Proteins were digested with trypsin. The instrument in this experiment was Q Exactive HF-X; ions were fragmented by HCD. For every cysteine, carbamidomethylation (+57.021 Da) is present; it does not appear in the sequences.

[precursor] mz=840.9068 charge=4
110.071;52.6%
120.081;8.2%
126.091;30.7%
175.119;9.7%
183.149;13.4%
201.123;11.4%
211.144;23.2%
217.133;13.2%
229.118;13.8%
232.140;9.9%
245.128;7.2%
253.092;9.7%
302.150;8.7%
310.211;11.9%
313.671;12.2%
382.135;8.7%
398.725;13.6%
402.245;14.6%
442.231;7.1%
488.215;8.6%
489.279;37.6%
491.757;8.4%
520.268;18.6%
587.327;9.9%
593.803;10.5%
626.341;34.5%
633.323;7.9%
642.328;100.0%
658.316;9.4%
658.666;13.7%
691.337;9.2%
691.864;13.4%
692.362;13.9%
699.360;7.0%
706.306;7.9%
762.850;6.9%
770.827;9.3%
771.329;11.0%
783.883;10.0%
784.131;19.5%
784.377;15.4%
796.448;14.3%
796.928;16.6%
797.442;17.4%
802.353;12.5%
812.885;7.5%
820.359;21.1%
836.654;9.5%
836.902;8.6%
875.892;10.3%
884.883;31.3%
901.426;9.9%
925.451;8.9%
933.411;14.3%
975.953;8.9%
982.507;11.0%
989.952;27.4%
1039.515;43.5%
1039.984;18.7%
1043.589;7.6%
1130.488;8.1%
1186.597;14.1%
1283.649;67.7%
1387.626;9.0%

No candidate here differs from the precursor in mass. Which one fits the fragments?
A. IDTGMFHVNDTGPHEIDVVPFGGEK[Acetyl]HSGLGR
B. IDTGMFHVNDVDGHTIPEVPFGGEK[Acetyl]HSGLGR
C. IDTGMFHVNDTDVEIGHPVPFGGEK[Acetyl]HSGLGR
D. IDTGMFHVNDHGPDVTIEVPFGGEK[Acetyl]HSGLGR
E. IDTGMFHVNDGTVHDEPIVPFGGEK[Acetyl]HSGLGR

The answer is E. Matching b and y ions: 22 for A, 23 for B, 22 for C, 22 for D and 29 for E.

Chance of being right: 99%
Explained peaks:
- 642.328: y_12^2+
- 1283.649: y_12
- 110.071: immonium H
- 1039.515: y_10
- 489.279: y_5
- 626.341: y_6
- 884.883: b_16^2+
- 126.091: immonium K(ac)-NH3
- 989.952: b_18^2+
- 211.144: internal PI
- 820.359: b_15^2+
- 784.131: y_29^4+ 13C
- 520.268: y_10^2+
- 796.928: y_15^2+
- 784.377: y_29^4+ 13C2
- 402.245: y_4
- 933.411: b_17^2+
- 796.448: y_7
- 1186.597: y_11
- 692.362: y_13^2+ 13C
- 229.118: b_2
- 658.666: y_18^3+
- 398.725: y_7^2+
- 691.864: y_13^2+
- 183.149: internal PI-CO
- 217.133: internal PF-CO
- 802.353: b_7
- 313.671: y_6^2+
- 310.211: internal PIV
- 201.123: a_2
- 982.507: y_9
- 593.803: y_11^2+
- 783.883: y_29^4+
- 232.140: y_2
- 901.426: b_8
- 253.092: internal HD
- 175.119: y_1
- 836.654: prec-NH3^4+
- 658.316: internal PFGGEK[Acetyl]
- 1387.626: b_13
- 382.135: internal HDE
- 302.150: internal PFG
- 836.902: prec-NH3^4+ 13C
- 488.215: internal PFGGE
- 491.757: y_9^2+
- 120.081: immonium F
- 1130.488: b_10
- 633.323: y_12-H2O^2+
- 245.128: internal PF
- 762.850: b_14^2+